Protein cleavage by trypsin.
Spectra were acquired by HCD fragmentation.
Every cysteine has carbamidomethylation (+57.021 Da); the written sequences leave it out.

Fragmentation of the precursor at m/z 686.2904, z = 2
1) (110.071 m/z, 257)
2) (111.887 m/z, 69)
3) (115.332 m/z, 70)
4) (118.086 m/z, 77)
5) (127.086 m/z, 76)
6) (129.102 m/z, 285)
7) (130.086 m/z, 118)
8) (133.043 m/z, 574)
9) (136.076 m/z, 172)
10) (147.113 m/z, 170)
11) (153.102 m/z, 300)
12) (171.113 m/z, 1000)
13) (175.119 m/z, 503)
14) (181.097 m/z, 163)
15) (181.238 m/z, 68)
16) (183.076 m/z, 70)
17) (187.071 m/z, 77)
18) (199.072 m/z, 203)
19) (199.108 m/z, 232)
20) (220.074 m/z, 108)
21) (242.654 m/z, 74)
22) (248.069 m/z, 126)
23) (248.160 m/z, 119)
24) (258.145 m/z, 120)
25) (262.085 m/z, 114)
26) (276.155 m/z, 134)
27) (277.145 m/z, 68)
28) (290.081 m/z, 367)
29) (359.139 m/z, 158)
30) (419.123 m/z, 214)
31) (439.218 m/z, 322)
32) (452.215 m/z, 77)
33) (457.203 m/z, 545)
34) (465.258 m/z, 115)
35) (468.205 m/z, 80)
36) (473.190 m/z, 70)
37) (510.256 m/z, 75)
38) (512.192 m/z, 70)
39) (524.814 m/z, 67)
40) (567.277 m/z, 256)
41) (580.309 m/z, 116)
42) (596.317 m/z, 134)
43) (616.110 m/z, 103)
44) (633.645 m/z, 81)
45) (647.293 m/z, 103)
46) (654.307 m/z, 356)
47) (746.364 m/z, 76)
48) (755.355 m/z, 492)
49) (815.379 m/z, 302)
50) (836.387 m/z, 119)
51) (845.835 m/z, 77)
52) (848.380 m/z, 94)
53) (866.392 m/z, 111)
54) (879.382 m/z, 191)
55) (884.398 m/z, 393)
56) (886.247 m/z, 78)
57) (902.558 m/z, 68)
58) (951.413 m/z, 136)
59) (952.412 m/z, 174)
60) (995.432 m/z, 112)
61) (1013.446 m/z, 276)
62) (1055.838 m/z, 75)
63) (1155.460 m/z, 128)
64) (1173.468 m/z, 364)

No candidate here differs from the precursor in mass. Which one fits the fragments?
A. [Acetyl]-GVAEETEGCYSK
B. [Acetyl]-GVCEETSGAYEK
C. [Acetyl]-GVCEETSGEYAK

Final answer: B, [Acetyl]-GVCEETSGAYEK.

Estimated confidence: 0.99
Peak annotations: 129.102 [y1-H2O]; 130.086 [y1-NH3]; 133.043 [imm C(cam)]; 136.076 [imm Y]; 147.113 [y1]; 171.113 [a2]; 181.097 [b2-H2O]; 199.108 [b2]; 258.145 [y2-H2O]; 262.085 [internal CE-CO]; 276.155 [y2]; 290.081 [internal CE]; 359.139 [b3]; 419.123 [internal CEE]; 439.218 [y3]; 510.256 [y4]; 567.277 [y5]; 654.307 [y6]; 755.355 [y7]; 866.392 [y8-H2O]; 884.398 [y8]; 995.432 [y9-H2O]; 1013.446 [y9]; 1155.460 [y10-H2O]; 1173.468 [y10]